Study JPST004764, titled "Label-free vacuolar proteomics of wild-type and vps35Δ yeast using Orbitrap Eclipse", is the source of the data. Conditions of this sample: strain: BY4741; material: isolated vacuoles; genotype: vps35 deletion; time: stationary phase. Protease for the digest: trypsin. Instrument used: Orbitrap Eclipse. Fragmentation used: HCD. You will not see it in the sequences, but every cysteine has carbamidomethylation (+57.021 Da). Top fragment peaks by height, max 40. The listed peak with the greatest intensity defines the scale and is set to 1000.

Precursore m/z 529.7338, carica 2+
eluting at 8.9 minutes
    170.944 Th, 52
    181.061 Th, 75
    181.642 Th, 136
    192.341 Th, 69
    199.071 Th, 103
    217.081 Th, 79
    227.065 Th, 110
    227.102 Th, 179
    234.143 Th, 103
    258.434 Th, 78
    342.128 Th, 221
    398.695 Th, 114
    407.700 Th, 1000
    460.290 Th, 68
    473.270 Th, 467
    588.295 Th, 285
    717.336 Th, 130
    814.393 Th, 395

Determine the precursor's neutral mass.
1057.453 Da, the result of (m/z minus 1.00728) times 2.

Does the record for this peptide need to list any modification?
No, none.

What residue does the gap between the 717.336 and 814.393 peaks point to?
Taking the difference yields 97.057, in agreement with proline (P), residue mass 97.053.

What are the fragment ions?
234.143: y2; 473.270: y5; 588.295: y6; 717.336: y7; 814.393: y8; 407.700: y8 2+; 342.128: b3; 398.695: y8-H2O 2+; 227.065: b2-H2O; 217.081: a2; 227.102: int(PE)

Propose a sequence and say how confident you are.
EDPEDPAASK, probability 99%

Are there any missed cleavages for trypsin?
Zero missed sites.

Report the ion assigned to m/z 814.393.
m/z 814.393 is y8: the last 8 residues (PEDPAASK), charge 1+.

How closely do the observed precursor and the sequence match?
Theory gives m/z 529.7355; the error is then -3.1 ppm.